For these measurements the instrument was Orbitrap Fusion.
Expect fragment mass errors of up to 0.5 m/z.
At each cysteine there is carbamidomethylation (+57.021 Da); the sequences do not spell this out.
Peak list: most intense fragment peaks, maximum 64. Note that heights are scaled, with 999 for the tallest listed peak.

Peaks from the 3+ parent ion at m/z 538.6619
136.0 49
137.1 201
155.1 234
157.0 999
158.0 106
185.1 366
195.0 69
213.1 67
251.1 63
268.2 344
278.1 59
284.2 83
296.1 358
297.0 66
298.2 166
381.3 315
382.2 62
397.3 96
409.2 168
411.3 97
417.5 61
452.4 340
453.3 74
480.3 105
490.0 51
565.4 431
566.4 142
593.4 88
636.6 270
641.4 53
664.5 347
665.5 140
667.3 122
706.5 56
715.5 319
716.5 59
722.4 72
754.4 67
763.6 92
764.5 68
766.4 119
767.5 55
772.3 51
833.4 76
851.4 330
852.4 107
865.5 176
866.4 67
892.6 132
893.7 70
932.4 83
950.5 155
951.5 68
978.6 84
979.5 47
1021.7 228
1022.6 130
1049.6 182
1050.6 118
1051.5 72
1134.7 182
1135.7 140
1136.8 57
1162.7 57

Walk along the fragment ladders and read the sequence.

Precursor m/z = 538.6619, charge = 3+, neutral mass = 1612.964 Da.

y series (read from the C-terminus; start 19.018, water plus a proton):
y 155.1: +136.1 = an unresolved gap
y 268.2: +113.1 = L/I
y 381.3: +113.1 = L/I
y 452.4: +71.1 = A
y 565.4: +113.0 = L/I
y 664.5: +99.1 = V
y 763.6: +99.1 = V
y 892.6: +129.0 = E
y 1021.7: +129.1 = E
y 1134.7: +113.0 = L/I
Between the last y ion and the whole peptide (MH+): 479.3 = an unresolved gap

b series read N-terminus first; origin at a proton (1.007):
b2 185.1: +184.1 = tentatively A + L/I, or P + S, order unknown
b 480.3: +295.2 = an unresolved gap
b 593.4: +113.1 = L/I
b 722.4: +129.0 = E
b 851.4: +129.0 = E
b 950.5: +99.1 = V
b 1049.6: +99.1 = V
b 1162.7: +113.1 = L/I

What the steps support is [gap 184.1][gap 295.2]LEEVVLALL[gap 136.1]; they leave the rest open. L = Leu or Ile.

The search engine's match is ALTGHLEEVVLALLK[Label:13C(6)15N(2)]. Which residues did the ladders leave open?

184.1: AL, 184.121 by calculation
295.2: TGH, 295.128 by calculation
136.1: K[Label:13C(6)15N(2)], 136.109 by calculation
The whole peptide comes to 1612.964 Da, against 1612.964 measured.

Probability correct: 99%
Labelled peaks:
y1-18 137.1
y1 155.1
a2 157.0
b2 185.1
y2-17 251.1
y2 268.2
y3 381.3
y4 452.4
y4+i 453.3
b5 480.3
y5 565.4
y5+i 566.4
b6 593.4
y11^2 636.6
y6 664.5
y6+i 665.5
y13-18^2 706.5
y13^2 715.5
b7 722.4
y7 763.6
b8-18 833.4
b8 851.4
b8+i 852.4
y8 892.6
y8+i 893.7
b9 950.5
b9+i 951.5
y9 1021.7
y9+i 1022.6
b10 1049.6
b10+i 1050.6
y10 1134.7
y10+i 1135.7
b11 1162.7